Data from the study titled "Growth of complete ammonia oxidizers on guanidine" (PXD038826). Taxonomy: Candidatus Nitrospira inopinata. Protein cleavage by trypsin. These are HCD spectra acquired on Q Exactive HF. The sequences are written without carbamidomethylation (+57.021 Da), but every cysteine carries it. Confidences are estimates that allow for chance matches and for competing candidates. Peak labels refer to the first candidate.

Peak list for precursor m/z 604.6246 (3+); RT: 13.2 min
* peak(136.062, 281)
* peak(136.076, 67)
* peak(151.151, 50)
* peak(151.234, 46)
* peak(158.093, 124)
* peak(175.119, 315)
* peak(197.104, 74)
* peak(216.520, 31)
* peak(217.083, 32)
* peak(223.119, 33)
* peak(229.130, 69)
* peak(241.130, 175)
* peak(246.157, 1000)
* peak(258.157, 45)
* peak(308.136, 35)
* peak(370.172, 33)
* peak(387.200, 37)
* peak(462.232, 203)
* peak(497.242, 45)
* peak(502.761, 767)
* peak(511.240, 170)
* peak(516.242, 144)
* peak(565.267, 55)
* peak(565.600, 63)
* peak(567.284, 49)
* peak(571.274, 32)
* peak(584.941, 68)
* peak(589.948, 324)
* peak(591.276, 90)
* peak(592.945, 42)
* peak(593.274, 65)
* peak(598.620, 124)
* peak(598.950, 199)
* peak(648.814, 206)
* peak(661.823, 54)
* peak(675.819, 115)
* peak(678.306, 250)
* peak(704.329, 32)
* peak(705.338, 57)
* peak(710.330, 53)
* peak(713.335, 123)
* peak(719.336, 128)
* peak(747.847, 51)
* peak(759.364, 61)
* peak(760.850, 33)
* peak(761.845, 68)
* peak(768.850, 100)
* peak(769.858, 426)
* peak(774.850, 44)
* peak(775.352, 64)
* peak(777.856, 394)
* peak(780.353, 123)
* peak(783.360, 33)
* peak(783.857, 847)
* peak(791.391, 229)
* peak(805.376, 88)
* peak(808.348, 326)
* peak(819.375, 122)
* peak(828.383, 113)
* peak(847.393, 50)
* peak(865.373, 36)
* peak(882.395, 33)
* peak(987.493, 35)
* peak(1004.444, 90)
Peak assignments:
m/z 175.119: y1
m/z 246.157: y2
m/z 462.232: y4
m/z 591.276: y5
m/z 678.306: y6
m/z 791.391: y7
m/z 502.761: y9++
m/z 567.284: y10++
m/z 648.814: y11++
m/z 713.335: y12++
m/z 777.856: y13++
m/z 258.157: b2
m/z 387.200: b3
m/z 516.242: b4
m/z 808.348: b6
m/z 865.373: b7
m/z 511.240: b8++
m/z 675.819: b11++
m/z 719.336: b12++
m/z 783.857: b13++
m/z 819.375: b14++
m/z 158.093: y1-NH3
m/z 229.130: y2-NH3
m/z 987.493: y9-NH3
m/z 704.329: y12-H2O++
m/z 768.850: y13-H2O++
m/z 847.393: y14-NH3++
m/z 241.130: b2-NH3
m/z 370.172: b3-NH3
m/z 1004.444: b8-NH3
m/z 710.330: b12-H2O++
m/z 774.850: b13-H2O++
m/z 780.353: a6
m/z 598.620: precursor-H2O+++
m/z 598.950: precursor-NH3+++
m/z 217.083: internal-SE
m/z 136.076: immonium Y
m/z 775.352: b13-H2O++ 13C
Best hit: TREEYEGRLSESEAR [confident]
PTMs: none
Monoisotopic mass: 1810.8446 Da
Bond coverage: 13 of 14
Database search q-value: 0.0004
Protein match: Putative Response regulator (NITINOP_2561, A0A0S4KVX9)
Position in protein: 364-378
Residues the ladder does not order: T1-R2